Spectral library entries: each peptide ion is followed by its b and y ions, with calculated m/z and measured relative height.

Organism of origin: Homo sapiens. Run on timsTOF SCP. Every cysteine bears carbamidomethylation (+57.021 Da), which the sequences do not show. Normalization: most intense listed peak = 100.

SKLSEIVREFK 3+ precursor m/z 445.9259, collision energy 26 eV
<pre>
294.18 97 <y2>
329.22 55 <b3>
396.24 45 <y6++>
460.76 43 <y7++>
504.28 100 <y8++>
545.29 61 <b5>
560.82 60 <y9++>
579.32 22 <y4>
624.87 43 <y10++>
678.39 27 <y5>
791.48 40 <y6>
920.52 52 <y7>
1007.55 12 <y8>
</pre>

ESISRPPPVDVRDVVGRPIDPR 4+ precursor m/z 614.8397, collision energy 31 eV
<pre>
272.17 100 <y2>
330.17 16 <b3>
384.21 22 <b7++>
573.30 26 <b5>
597.34 17 <y5>
670.35 12 <b6>
724.88 5 <b13++>
774.41 13 <b14++>
852.46 9 <b16++>
864.46 2 <b8>
909.53 2 <y8>
1078.55 15 <b10>
</pre>

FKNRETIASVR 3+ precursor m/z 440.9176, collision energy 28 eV
<pre>
274.19 28 <y2>
338.18 9 <b5++>
361.22 19 <y3>
388.71 24 <b6++>
432.26 34 <y4>
523.29 40 <y9++>
524.28 44 <b9++>
545.34 35 <y5>
546.31 28 <b4>
587.34 100 <y10++>
646.39 4 <y6>
775.43 17 <y7>
776.40 33 <b6>
889.49 27 <b7>
</pre>